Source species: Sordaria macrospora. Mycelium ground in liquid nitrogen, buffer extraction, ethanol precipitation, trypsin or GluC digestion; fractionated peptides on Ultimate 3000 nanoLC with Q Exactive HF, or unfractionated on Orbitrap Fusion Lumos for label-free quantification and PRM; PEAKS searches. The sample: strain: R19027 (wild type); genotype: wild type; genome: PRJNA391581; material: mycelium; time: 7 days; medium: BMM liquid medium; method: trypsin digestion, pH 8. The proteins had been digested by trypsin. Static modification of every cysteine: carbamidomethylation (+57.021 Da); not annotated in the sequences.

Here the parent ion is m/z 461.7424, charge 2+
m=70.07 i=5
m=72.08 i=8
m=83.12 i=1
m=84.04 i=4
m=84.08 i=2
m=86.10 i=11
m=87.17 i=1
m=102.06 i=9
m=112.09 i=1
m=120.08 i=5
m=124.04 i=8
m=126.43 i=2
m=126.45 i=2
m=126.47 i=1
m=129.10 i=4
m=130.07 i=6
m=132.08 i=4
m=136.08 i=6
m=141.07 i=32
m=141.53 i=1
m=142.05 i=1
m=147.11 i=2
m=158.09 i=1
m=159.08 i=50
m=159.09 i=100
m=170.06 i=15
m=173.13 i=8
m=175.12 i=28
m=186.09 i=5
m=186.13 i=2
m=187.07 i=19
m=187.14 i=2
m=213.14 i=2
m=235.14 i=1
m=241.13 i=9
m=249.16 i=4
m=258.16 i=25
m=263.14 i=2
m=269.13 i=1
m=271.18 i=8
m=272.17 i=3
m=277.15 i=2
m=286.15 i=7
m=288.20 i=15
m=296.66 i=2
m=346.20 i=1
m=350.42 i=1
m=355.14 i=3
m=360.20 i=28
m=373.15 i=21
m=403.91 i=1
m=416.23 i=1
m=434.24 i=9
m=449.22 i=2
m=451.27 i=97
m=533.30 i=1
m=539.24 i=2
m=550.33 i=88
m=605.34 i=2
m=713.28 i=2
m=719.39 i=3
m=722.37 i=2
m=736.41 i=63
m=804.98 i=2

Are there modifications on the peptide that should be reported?
No modification to report.

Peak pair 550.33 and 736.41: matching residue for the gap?
Gap of 186.08 observed, consistent with residue mass 186.08 for tryptophan (W).

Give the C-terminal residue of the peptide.
The residue is arginine (R).

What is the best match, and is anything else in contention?
GEWVYLR
Conf.: 0.99

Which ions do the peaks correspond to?
72.08 [imm V], 84.04 [imm E-H2O], 86.10 [imm L/I], 102.06 [imm E], 112.09 [imm R-NH3], 136.08 [imm Y], 158.09 [y1-NH3], 159.08 [a2], 159.09 [imm W], 175.12 [y1], 187.07 [b2], 235.14 [int(VY-CO)], 249.16 [int(YL-CO)], 258.16 [int(WV-CO)], 263.14 [int(VY)], 271.18 [y2-NH3], 277.15 [int(YL)], 286.15 [int(WV)], 288.20 [y2], 355.14 [b3-H2O], 360.20 [y5-NH3++], 373.15 [b3], 434.24 [y3-NH3], 449.22 [int(WVY)], 451.27 [y3], 550.33 [y4], 719.39 [y5-NH3], 736.41 [y5]

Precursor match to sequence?
Computed m/z 461.7427, giving -0.7 ppm error.

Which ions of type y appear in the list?
y1, y2, y3, y4 and y5.